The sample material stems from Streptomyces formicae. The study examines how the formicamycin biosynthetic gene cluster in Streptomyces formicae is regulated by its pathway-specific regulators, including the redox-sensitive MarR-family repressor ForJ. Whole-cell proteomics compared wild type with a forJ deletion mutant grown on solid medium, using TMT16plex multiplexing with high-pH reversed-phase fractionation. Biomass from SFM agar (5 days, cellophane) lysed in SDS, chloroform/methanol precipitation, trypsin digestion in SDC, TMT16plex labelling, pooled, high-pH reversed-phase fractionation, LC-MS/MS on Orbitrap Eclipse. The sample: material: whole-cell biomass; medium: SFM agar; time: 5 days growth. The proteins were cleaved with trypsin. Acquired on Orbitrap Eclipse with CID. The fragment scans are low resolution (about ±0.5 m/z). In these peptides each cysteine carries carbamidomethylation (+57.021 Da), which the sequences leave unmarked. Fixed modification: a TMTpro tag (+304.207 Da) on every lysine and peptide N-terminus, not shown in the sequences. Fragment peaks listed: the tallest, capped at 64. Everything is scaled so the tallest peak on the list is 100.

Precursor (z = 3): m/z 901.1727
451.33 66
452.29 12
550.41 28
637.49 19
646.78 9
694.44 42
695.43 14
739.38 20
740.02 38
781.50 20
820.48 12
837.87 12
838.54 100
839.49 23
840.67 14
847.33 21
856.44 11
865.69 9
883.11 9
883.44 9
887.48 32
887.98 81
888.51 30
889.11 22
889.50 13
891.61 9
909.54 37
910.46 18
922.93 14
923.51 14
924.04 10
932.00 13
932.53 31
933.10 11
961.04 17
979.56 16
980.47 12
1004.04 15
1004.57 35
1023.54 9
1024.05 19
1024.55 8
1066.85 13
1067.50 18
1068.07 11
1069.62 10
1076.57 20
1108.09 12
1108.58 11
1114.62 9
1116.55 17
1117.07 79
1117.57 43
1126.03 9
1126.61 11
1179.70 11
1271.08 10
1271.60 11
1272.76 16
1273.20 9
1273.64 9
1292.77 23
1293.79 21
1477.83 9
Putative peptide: ELFGEVSLLN(+0.98)AGGTVAGSGSVK, 35% or ELFGEVSLLNAGGTVAGSGSVK at M+1, 25%
Neutral mass: 2700.496 Da
Fragment annotation, taking the likeliest candidate: y1 (451.33); y1 isotope (452.29); y2 (550.41); y3 (637.49); y4 or b3 (694.44); b11²⁺ (740.02); y5 (781.50); y6-H2O (820.48); y6 (838.54); y6 isotope (839.49); b15-H2O²⁺ (887.98); y7 (909.54); y7 isotope (910.46); b16-H2O²⁺ (923.51); b16²⁺ (932.53); b17²⁺ (961.04); b6 (979.56); b6 isotope (980.47); y19²⁺ or b18²⁺ (1004.57); b19-H2O²⁺ (1024.05); b20²⁺ (1076.57); b21-H2O²⁺ (1117.07); b8 (1179.70); b9 (1292.77); b9 isotope (1293.79)